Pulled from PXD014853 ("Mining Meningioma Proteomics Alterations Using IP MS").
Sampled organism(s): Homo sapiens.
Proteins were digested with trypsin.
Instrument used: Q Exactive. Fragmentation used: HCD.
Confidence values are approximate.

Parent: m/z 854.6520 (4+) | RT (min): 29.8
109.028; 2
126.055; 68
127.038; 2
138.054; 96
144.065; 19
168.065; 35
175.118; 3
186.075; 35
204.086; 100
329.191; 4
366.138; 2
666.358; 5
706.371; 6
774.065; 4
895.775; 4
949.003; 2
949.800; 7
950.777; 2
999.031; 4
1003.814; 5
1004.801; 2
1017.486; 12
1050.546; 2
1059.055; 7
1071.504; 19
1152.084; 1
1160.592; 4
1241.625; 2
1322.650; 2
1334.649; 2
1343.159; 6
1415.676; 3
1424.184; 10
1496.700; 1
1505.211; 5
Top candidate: no peptide assigned